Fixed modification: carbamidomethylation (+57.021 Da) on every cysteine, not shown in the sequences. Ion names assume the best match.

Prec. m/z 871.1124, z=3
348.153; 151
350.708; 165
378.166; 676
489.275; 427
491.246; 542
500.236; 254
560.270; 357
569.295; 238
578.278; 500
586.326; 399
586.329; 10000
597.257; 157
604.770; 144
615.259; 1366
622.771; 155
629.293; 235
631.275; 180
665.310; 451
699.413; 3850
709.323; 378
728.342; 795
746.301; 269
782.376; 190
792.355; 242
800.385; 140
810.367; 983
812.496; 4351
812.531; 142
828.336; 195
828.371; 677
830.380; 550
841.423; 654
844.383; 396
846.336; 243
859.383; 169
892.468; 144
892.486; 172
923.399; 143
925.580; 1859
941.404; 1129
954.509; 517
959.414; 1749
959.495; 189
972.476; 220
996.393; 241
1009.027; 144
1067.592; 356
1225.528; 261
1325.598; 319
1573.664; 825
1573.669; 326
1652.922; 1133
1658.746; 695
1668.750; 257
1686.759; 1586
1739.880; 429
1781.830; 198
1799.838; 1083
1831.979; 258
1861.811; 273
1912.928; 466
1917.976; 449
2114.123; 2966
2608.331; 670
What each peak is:
  378.166 b3+
  489.275 y5+
  491.246 b4+
  500.236 int. PSTVD
  560.270 b5-H2O+
  569.295 y6-NH3+
  578.278 b5+
  586.329 y6+
  615.259 int. PSTVDD
  665.310 b6+
  699.413 y7+
  800.385 a7+
  810.367 b7-H2O+
  812.496 y8+
  828.371 b7+
  892.486 y17++
  925.580 y9+
  941.404 b8-H2O+
  959.414 b8+
  1009.027 y19-NH3++
  1325.598 b12-H2O+
  1573.669 b14+
  1652.922 y16+
  1658.746 a15+
  1668.750 b15-H2O+
  1686.759 b15+
  1781.830 b16-H2O+
  1799.838 b16+
  1912.928 b17+
Shortlist:
  TEFLSSYMPSTVDDIILIPGSLGR (firm, 99%)
Error: -3.7 ppm
Matched intensity: 72%
Precursor neutral mass: 2610.315 Da
Residues whose order the peaks leave open: T1-F3, P9-D14, G20-R24

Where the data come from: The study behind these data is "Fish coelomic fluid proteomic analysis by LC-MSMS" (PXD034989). Peptides were generated by digestion with trypsin. Note that the instrument was timsTOF Pro.